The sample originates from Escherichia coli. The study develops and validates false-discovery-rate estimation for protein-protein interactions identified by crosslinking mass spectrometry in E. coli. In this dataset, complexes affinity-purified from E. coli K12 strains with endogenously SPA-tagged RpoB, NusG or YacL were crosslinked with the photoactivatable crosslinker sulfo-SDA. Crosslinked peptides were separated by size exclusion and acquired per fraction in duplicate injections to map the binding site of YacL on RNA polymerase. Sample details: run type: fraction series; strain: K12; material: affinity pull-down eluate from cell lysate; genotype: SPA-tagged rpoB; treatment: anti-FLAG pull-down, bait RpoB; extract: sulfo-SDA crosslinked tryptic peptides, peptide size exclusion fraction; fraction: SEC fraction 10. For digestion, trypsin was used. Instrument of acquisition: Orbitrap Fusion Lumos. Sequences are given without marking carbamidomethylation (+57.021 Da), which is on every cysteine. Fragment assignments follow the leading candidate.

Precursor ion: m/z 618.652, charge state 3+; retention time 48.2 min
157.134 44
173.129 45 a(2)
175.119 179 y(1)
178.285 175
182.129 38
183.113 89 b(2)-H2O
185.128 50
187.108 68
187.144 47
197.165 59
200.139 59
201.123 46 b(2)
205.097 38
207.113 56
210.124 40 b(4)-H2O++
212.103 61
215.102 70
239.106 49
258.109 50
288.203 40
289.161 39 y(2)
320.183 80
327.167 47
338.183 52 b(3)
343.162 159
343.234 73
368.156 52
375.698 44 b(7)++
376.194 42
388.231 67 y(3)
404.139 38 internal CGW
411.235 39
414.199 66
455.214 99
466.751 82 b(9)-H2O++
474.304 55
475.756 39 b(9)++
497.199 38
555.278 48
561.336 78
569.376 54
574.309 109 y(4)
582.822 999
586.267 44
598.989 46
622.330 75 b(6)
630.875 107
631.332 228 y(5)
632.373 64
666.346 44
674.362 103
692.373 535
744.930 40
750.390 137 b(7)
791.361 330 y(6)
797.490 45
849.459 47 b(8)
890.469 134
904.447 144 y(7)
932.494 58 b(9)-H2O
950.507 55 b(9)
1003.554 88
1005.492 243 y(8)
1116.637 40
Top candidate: LSHVGQQVTLCGWVNR, probability 99%
Molecular formula: C80H128N26O23S
Share of listed intensity explained: 35%
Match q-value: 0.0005
From protein: Aspartate--tRNA ligase (aspS, Q8XCI7)
Measured neutral mass: 1852.934 Da
Residues the ladder does not order: L1-S2, V4-Q6